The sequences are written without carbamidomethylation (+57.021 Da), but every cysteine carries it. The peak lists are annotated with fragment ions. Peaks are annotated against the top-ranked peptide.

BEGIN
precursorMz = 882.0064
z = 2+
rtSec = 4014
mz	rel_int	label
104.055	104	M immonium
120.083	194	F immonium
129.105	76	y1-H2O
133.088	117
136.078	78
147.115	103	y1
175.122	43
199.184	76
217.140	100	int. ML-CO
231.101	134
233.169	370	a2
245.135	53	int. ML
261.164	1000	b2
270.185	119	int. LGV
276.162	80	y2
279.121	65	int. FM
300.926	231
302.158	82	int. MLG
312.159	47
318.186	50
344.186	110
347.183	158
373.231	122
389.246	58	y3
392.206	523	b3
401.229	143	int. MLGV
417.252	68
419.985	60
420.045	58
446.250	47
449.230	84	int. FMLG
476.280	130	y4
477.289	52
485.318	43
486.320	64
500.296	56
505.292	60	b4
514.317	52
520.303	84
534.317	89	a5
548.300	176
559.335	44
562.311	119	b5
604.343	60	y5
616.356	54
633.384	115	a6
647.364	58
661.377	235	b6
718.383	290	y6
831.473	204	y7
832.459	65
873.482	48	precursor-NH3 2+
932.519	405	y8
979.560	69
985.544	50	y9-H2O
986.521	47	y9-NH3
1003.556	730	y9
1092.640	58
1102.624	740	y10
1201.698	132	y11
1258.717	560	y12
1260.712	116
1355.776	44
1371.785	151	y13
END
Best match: LFMLGVVATINQSLEK
Certainty: 99%
Not ruled out: n/a
PTMs: none | Elemental formula: C80H135N19O23S | Mass error: +16.1 ppm | Explained intensity: 75% | Bond coverage: 14 of 15 | Species: Brochothrix thermosphacta | Order taken from the database: L1-F2

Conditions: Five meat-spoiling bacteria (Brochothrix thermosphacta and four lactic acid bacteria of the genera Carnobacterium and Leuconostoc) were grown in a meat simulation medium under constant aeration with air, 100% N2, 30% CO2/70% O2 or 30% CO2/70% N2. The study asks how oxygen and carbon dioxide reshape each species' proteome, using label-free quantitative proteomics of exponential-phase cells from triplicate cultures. Proteins were cut into peptides with trypsin. Mass spectrometer: Q Exactive HF-X. Fragmentation method: HCD.